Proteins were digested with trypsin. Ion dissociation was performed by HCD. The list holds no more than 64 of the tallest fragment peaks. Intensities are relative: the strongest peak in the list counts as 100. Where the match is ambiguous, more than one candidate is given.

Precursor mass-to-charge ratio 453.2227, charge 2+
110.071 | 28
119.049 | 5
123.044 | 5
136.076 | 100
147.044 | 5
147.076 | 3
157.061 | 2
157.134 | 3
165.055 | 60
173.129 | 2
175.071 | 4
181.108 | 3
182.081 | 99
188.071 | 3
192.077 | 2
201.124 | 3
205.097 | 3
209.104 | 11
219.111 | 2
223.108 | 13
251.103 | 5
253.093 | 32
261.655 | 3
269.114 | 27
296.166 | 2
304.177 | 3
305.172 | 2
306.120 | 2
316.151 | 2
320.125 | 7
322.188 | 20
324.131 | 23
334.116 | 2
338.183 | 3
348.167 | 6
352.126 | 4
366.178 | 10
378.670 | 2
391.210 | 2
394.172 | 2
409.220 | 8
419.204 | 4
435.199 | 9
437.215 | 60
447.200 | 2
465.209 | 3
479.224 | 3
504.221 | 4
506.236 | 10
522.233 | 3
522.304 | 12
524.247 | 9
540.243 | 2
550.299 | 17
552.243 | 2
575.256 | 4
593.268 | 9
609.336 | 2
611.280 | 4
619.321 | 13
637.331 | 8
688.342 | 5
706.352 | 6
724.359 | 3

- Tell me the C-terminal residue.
  It is tyrosine (Y).

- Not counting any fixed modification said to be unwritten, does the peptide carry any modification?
  None.

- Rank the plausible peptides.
  IAHDISSY
Confidence in the match: 0.95
Lower-ranked matches: none in contention

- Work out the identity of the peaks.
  {"110.071": "Imm-H", "136.076": "Imm-Y", "147.076": "internal SS-28", "157.061": "internal SS-18", "157.134": "a2", "173.129": "internal IS-28", "175.071": "internal SS", "181.108": "internal AH-28", "182.081": "y1", "201.124": "internal IS", "209.104": "internal AH", "219.111": "b4(2+)", "251.103": "y2-18", "253.093": "internal HD", "269.114": "y2", "304.177": "b3-18", "316.151": "internal DIS", "322.188": "b3", "324.131": "internal AHD", "366.178": "internal HDI", "409.220": "a4", "419.204": "b4-18", "437.215": "b4", "522.304": "a5", "550.299": "b5", "609.336": "a6", "619.321": "b6-18", "637.331": "b6", "706.352": "b7-18", "724.359": "b7"}

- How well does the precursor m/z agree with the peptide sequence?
  The mass error is +2.0 ppm, as the calculated m/z is 453.2218.

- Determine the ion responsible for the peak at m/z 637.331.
  Assignment for m/z 637.331: b6, i.e. the first 6 residues (IAHDIS), charge 1+.

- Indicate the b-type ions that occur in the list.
  b3, b4, b5, b6 and b7.